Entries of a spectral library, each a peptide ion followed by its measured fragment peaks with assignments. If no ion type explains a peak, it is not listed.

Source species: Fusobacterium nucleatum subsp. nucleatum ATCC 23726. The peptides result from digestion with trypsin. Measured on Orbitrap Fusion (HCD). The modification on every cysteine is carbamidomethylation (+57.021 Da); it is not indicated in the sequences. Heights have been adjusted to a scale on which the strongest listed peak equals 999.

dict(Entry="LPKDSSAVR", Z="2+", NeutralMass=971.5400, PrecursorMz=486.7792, x=[859.465,762.411,745.387,634.317,617.291,616.306,519.290,432.257,430.236,421.231,381.710,373.197,341.182,257.162,211.144,183.149,175.119], i=[71,347,30,999,75,55,480,31,311,40,189,52,70,26,53,120,126], ann=["y8","y7","y7-NH3","y6","y6-NH3","y6-H2O","y5","y4","y8²⁺","y8-H2O²⁺","y7²⁺","y7-NH3²⁺","b7-H2O²⁺","y2-NH3","b2","a2","y1"])
Estimated probability: 0.99

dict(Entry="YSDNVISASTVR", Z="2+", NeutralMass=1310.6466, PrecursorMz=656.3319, x=[1061.559,946.531,832.490,733.422,620.338,533.305,329.146,317.110,251.103,223.108,175.119,136.076], i=[152,125,153,999,669,133,112,112,115,171,174,972], ann=["y10","y9","y8","y7","y6","y5","DNV internal","SDN internal","b2","a2","y1","immonium Y"])
Estimated probability: 0.99

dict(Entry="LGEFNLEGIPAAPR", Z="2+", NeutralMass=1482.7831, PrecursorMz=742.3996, x=[1184.644,1037.576,1020.550,923.534,810.449,792.439,681.406,624.385,561.269,544.242,511.300,494.274,447.225,414.200,375.204,353.220,343.210,334.141,326.183,300.156,277.119,272.173,262.119,255.146,240.135,228.135,200.140,187.072,175.119,171.113,169.098,143.118], i=[119,332,58,355,790,71,737,91,70,123,999,122,38,54,46,46,51,65,50,233,49,142,138,174,84,77,65,90,81,170,40,41], ann=["y11","y10","y10-NH3","y9","y8","y8-H2O","y7","y6","b5","b5-NH3","y5","y5-NH3","b4","NLEG internal","FNL internal","IPAA internal","y3","GEF internal","y3-NH3","b3","EF internal","y2","FN internal","y2-NH3","PAA internal","NL internal","NL-CO internal","GE internal","y1","b2","PA internal","a2"])
Estimated probability: 0.99